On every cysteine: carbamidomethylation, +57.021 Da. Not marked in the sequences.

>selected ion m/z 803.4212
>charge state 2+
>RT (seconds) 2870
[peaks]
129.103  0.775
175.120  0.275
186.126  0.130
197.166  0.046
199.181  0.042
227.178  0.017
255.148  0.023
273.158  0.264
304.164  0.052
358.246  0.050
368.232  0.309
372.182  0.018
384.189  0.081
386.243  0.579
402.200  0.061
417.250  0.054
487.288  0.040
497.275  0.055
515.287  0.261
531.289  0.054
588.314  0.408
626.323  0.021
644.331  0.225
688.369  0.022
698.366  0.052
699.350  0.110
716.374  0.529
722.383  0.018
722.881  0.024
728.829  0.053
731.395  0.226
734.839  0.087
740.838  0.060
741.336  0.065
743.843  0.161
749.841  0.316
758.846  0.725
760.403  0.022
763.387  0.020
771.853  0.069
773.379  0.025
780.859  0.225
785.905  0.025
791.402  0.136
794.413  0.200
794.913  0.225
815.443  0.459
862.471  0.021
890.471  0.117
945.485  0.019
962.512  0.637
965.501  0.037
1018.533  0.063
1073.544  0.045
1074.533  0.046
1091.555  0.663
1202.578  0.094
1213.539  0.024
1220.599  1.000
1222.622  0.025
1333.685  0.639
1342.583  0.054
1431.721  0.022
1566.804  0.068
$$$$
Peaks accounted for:
mz,ion
175.120,y1
304.164,y2
417.250,y3
531.289,y4
588.314,y5
716.374,y6
815.443,y7
962.512,y8
1091.555,y9
1220.599,y10
1333.685,y11
731.395,y12^2+
273.158,b3
386.243,b4
515.287,b5
644.331,b6
791.402,b7
890.471,b8
1018.533,b9
1431.721,b13
698.366,y6-H2O
699.350,y6-NH3
945.485,y8-NH3
1073.544,y9-H2O
1074.533,y9-NH3
1202.578,y10-H2O
722.383,y12-H2O^2+
722.881,y12-NH3^2+
255.148,b3-H2O
368.232,b4-H2O
497.275,b5-H2O
626.323,b6-H2O
358.246,a4
487.288,a5
862.471,a8
794.413,precursor-H2O^2+
794.913,precursor-NH3^2+
186.126,GK internal
372.182,LEE internal
Putative peptide: SGKLEEFVQGNLER
P(correct): 99%
Mods: none
Monoisotopic mass: 1604.8158 Da
Intensity explained: 72%
Protein's organism: Homo sapiens
Precursor neutral mass: 1604.828 Da
Residues whose order the peaks leave open: S1-G2

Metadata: The sample was obtained from Homo sapiens. Fragmentation was done with HCD.